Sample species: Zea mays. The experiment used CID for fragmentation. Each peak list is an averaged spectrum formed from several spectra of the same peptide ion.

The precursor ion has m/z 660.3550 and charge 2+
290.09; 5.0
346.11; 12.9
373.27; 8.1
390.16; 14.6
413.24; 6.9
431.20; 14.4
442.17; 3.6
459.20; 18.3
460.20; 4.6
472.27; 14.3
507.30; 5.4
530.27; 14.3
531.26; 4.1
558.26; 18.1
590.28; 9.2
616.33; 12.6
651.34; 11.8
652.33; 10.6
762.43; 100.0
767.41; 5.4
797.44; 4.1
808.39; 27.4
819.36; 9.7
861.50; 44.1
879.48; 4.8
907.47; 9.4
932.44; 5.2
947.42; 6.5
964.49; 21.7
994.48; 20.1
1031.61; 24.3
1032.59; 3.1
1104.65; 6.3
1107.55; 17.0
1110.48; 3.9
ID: C[Carbamidomethyl]GAGIVPYELLK
Confidence: 90%
PTMs: carbamidomethylation on C1
Chemical formula: C60H98N14O17S
Theoretical neutral mass: 1318.6955 Da
Explained intensity: 63%
Order not shown by the fragments: C1-A3, P7-E9, L10-K12
Explained peaks: 346.11 -> b4; 373.27 -> y3; 390.16 -> int. PYE; 431.20 -> a5; 459.20 -> b5; 460.20 -> b5 isotope; 507.30 -> y9-H2O^2; 530.27 -> a6; 531.26 -> a6 isotope; 558.26 -> b6; 616.33 -> int. PYELL; 651.34 -> precursor-H2O^2; 762.43 -> y6; 861.50 -> y7; 947.42 -> b9; 1031.61 -> y9; 1032.59 -> y9 isotope